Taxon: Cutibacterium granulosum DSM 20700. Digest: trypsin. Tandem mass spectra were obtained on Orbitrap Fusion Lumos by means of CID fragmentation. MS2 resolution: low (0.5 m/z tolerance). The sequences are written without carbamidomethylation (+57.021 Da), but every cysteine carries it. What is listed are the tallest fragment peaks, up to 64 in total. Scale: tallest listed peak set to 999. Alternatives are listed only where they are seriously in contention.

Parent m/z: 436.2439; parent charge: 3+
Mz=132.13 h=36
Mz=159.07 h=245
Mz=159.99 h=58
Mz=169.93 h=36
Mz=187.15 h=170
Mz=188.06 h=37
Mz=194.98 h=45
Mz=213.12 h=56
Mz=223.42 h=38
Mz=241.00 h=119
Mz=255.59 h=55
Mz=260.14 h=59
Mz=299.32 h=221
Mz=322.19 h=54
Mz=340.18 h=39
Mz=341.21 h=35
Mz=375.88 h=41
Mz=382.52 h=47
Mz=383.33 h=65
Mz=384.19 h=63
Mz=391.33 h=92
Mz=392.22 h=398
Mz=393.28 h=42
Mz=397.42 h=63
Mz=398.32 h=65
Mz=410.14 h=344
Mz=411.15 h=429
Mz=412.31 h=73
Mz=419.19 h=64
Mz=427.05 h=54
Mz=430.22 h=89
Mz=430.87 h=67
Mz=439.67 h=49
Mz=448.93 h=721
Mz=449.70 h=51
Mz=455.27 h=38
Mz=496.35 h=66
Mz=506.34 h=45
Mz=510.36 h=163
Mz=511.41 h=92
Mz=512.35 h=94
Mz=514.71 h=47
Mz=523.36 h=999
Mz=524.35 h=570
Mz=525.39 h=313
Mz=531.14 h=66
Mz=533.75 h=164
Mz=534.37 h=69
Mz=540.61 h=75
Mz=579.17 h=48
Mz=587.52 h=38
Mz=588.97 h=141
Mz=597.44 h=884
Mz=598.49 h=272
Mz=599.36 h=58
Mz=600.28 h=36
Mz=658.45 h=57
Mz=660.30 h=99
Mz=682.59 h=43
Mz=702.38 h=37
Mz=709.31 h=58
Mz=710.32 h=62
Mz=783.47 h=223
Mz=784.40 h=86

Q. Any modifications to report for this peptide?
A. Yes, report cyclisation to pyroglutamate on the N-terminus.

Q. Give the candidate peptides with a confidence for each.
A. (pyro)-QEGLLWSLHLK
Certainty: confident

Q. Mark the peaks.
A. imm(W) = 159.07, a_2 = 213.12, b_2 = 241.00, y_2 = 260.14, y_5^2 = 299.32, y_6^2 = 392.22, b_4 = 411.15, b_4 13C = 412.31, p-H2O^3 = 430.22, y_7^2 = 448.93, y_4 = 510.36, y_9^2 = 533.75, y_5 = 597.44, b_6 = 710.32, y_6 = 783.47, y_6 13C = 784.40

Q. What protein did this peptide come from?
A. Isocitrate dehydrogenase [NADP] (H641_08677, U1EUH2), residues 242 to 252.

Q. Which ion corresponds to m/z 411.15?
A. The ion b_4 gives the peak at m/z 411.15; it corresponds to the first 4 residues (QEGL), charge 1+.